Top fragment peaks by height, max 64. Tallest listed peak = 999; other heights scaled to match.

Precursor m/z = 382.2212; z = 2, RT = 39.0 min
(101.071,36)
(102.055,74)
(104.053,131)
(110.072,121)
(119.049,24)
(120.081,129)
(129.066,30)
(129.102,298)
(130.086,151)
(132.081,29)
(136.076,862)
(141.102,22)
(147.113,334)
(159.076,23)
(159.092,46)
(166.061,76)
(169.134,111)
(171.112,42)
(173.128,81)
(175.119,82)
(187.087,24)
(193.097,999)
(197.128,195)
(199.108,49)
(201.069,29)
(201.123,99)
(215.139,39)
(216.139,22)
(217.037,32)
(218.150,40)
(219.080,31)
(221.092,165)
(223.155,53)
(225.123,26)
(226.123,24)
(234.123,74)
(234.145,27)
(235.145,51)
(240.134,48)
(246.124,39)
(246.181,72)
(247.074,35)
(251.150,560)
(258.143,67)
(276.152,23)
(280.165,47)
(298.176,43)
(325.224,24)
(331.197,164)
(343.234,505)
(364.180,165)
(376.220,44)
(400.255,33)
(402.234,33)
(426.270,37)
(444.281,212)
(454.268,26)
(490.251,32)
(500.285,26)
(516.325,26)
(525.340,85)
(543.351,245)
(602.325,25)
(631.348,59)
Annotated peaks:
| m/z | ion |
|---|---|
| 129.102 | y1-H2O |
| 130.086 | y1-NH3 |
| 136.076 | imm Y |
| 147.113 | y1 |
| 169.134 | PV-CO internal |
| 171.112 | TP-CO internal |
| 173.128 | VT-CO internal |
| 193.097 | a2 |
| 197.128 | PV internal |
| 199.108 | TP internal |
| 201.123 | VT internal |
| 221.092 | b2 |
| 246.181 | y2 |
| 280.165 | VTP-H2O internal |
| 298.176 | VTP internal |
| 325.224 | y3-H2O |
| 343.234 | y3 |
| 426.270 | y4-H2O |
| 444.281 | y4 |
| 525.340 | y5-H2O |
| 543.351 | y5 |
ID: GYVTPVK (0.99)
Mods: none; Elemental formula: C36H58N8O10; Calculated monoisotopic mass: 762.4276 Da; Share of listed intensity explained: 63%; Observed mass: 762.428 Da; Residues whose order the peaks leave open: G1-Y2

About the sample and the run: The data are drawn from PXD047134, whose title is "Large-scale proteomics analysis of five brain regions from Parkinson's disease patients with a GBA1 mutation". The sample was sourced from Homo sapiens. Conditions of this sample: material: brain tissue; clinical group: idiopathic Parkinson's disease. The proteins had been digested by trypsin. Instrument = Q Exactive HF; fragmentation = HCD.